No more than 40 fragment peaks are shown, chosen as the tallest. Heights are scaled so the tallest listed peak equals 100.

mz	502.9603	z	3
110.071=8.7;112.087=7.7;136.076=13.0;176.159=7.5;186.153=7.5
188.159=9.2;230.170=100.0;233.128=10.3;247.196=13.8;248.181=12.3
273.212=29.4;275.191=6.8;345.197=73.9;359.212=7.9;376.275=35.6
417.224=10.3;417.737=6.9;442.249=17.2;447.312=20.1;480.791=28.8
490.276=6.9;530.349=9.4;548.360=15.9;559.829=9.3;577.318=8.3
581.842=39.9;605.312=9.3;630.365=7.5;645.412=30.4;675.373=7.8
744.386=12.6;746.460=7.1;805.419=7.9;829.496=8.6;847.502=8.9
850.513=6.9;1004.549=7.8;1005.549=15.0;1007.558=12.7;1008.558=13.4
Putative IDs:
1) [TMT6plex]-DPYRTPTAK[TMT6plex]	0.99
Molecular formula: C62[13C]8H113N15[15N]2O19; Precursor mass error: -1.1 ppm; Explained intensity: 61%; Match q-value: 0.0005; Protein: Mitochondrial import inner membrane translocase subunit Tim22 (Timm22, Q9CQ85); Position in protein: 104-112; Measured neutral mass: 1505.859 Da; Order not fixed by the main ion series: none
Identified fragments: 230.170 -> whole tag, 345.197 -> b1, 581.842 -> y8 2+, 376.275 -> y1, 645.412 -> y4, 447.312 -> y2, 442.249 -> b2, 548.360 -> y3, 136.076 -> imm(Y), 744.386 -> b4-NH3, 417.224 -> int. PYR, 530.349 -> y3-H2O, 605.312 -> b3, 577.318 -> a3, 112.087 -> imm(R-NH3), 746.460 -> y5

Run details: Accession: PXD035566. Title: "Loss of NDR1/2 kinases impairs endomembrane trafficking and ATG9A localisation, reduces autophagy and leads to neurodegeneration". Source organism: Mus musculus. Sample conditions: strain: C57BL/6J background; material: hippocampus; time: postnatal day 20; extract: total proteome (phospho-enrichment flow-through), high-pH reversed-phase fraction; tmt mix: 5 control and 5 Ndr1/2 double knockout hippocampi; fraction: high-pH fraction 4. Enzymatic digestion was performed using trypsin. Fragmentation was carried out by HCD, with Orbitrap Eclipse as the instrument.